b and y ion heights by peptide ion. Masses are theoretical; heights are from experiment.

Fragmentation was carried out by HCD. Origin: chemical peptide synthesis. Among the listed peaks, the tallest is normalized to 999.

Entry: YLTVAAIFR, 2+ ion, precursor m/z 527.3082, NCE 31
[175.119,999] (y1)
[277.155,531] (b2)
[322.187,551] (y2)
[338.711,58] (y6++)
[435.271,360] (y3)
[506.309,86] (y4)
[577.346,116] (y5)
[676.414,484] (y6)
[777.462,765] (y7)
[890.546,63] (y8)

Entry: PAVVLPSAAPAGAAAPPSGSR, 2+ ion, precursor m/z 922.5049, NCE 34
[169.097,292] (b2)
[175.119,177] (y1)
[268.166,471] (b3)
[367.234,416] (b4)
[480.318,112] (b5)
[600.310,133] (y6)
[742.384,34] (y8)
[1038.533,371] (y12)
[1109.570,100] (y13)
[1180.607,54] (y14)
[1267.639,54] (y15)
[1364.692,999] (y16)
[1477.776,150] (y17)
[1576.844,47] (y18)

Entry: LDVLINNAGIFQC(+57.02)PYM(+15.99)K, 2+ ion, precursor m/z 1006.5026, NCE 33
[147.113,108] (y1)
[229.118,227] (b2)
[294.148,156] (y2)
[328.187,999] (b3)
[441.271,248] (b4)
[554.264,522] (y4)
[554.355,56] (b5)
[853.478,77] (b8)

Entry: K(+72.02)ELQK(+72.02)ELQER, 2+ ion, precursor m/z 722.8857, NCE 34
[175.119,298] (y1)
[304.162,131] (y2)
[330.166,680] (b2)
[432.220,236] (y3)
[437.735,20] (y6++)
[443.250,361] (b3)
[501.764,21] (y7++)
[545.304,362] (y4)
[571.309,118] (b4)
[674.347,461] (y5)
[771.425,46] (b5)
[874.463,744] (y6)
[900.467,23] (b6)
[1002.521,604] (y7)
[1115.605,999] (y8)
[1244.648,310] (y9)

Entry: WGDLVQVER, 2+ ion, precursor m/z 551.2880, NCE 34
[175.119,541] (y1)
[244.108,58] (b2)
[304.162,89] (y2)
[359.135,218] (b3)
[403.230,198] (y3)
[531.289,498] (y4)
[630.357,571] (y5)
[743.441,416] (y6)
[858.468,420] (y7)
[915.489,999] (y8)

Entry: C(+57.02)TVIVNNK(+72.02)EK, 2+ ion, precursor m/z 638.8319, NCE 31
[147.113,212] (y1)
[276.155,86] (y2)
[402.217,17] (y6++)
[458.759,40] (y7++)
[476.271,246] (y3)
[565.779,15] (b9++)
[590.314,271] (y4)
[687.349,104] (b6)
[704.357,492] (y5)
[803.426,999] (y6)
[916.510,782] (y7)
[1001.508,13] (b8)
[1015.578,568] (y8)
[1116.626,74] (y9)

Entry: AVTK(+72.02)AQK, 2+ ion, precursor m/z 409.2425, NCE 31
[147.113,526] (y1)
[171.113,387] (b2)
[272.160,37] (b3)
[275.171,86] (y2)
[324.190,80] (y5++)
[346.208,200] (y3)
[373.724,17] (y6++)
[472.277,12] (b4)
[543.314,1] (b5)
[546.325,180] (y4)
[647.372,999] (y5)
[746.441,52] (y6)

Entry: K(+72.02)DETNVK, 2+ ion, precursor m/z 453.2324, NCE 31
[147.113,608] (y1)
[246.181,138] (y2)
[316.150,348] (b2)
[360.224,85] (y3)
[445.193,313] (b3)
[461.272,260] (y4)
[546.241,72] (b4)
[590.314,387] (y5)
[660.284,133] (b5)
[705.341,999] (y6)
[759.352,59] (b6)

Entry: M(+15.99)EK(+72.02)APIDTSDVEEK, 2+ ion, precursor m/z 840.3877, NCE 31
[147.113,154] (y1)
[276.155,290] (y2)
[277.085,124] (b2)
[405.198,9] (y3)
[477.201,931] (b3)
[504.266,155] (y4)
[548.238,269] (b4)
[566.772,133] (y10++)
[602.291,29] (y11++)
[619.293,51] (y5)
[645.291,26] (b5)
[706.325,27] (y6)
[766.870,13] (y13++)
[807.373,160] (y7)
[922.400,154] (y8)
[1035.484,341] (y9)
[1132.537,999] (y10)
[1203.574,343] (y11)
[1403.690,69] (y12)

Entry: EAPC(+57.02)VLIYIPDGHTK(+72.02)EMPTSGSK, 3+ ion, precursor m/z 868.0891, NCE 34
[147.113,101] (y1)
[201.087,58] (b2)
[234.145,67] (y2)
[291.166,99] (y3)
[378.198,117] (y4)
[479.246,39] (y5)
[576.299,398] (y6)
[637.806,66] (y11++)
[666.317,150] (y12++)
[707.339,188] (y7)
[723.830,53] (y13++)
[772.357,999] (y14++)
[828.898,240] (y15++)
[836.382,117] (y8)
[883.943,26] (b15++)
[910.430,128] (y16++)
[966.972,98] (y17++)
[1023.514,92] (y18++)
[1036.498,164] (y9)
[1073.048,13] (y19++)
[1137.546,268] (y10)
[1274.604,114] (y11)
[1331.626,119] (y12)
[1446.653,43] (y13)
[1543.706,726] (y14)
[1656.790,39] (y15)
[1819.853,33] (y16)

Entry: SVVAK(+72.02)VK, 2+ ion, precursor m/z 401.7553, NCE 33
[147.113,199] (y1)
[187.108,489] (b2)
[246.181,278] (y2)
[286.176,31] (b3)
[308.705,11] (y5++)
[357.213,73] (b4)
[446.297,354] (y3)
[517.334,694] (y4)
[616.403,999] (y5)
[715.471,15] (y6)

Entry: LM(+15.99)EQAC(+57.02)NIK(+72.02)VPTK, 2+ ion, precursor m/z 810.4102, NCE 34
[147.113,442] (y1)
[248.160,162] (y2)
[261.127,231] (b2)
[345.213,999] (y3)
[390.169,112] (b3)
[444.282,168] (y4)
[644.398,136] (y5)
[871.525,70] (y7)

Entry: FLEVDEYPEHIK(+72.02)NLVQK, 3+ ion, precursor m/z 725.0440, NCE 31
[138.089,13] (y2++)
[147.113,708] (y1)
[261.160,999] (b2)
[275.171,400] (y2)
[374.240,161] (y3)
[390.202,286] (b3)
[487.324,39] (y4)
[489.271,614] (b4)
[526.317,147] (y8++)
[590.838,28] (y9++)
[601.367,210] (y5)
[639.364,738] (y10++)
[720.896,197] (y11++)
[785.417,141] (y12++)
[801.483,103] (y6)
[842.931,195] (y13++)
[892.465,348] (y14++)
[914.567,117] (y7)
[956.986,634] (y15++)
[1013.528,137] (y16++)
[1014.010,107] (b16++)
[1051.626,69] (y8)
[1180.668,78] (y9)
[1277.721,546] (y10)
[1440.785,9] (y11)

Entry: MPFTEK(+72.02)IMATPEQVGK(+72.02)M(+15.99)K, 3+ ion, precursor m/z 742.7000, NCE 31
[147.113,402] (y1)
[229.101,43] (b2)
[276.147,81] (y4++)
[294.148,289] (y2)
[325.681,12] (y5++)
[376.169,13] (b3)
[403.691,210] (b6++)
[454.231,139] (y7++)
[460.233,170] (b7++)
[477.217,58] (b4)
[494.264,421] (y3)
[502.758,548] (y8++)
[525.754,90] (b8++)
[551.286,999] (y4)
[553.282,262] (y9++)
[561.272,39] (b9++)
[588.800,98] (y10++)
[606.259,180] (b5)
[611.796,163] (b10++)
[650.354,485] (y5)
[778.413,391] (y6)
[806.375,533] (b6)
[907.455,209] (y7)
[919.459,887] (b7)
[1004.508,736] (y8)
[1050.500,161] (b8)
[1105.556,92] (y9)
[1121.537,28] (b9)
[1176.593,20] (y10)
[1222.585,7] (b10)
[1732.828,6] (b15)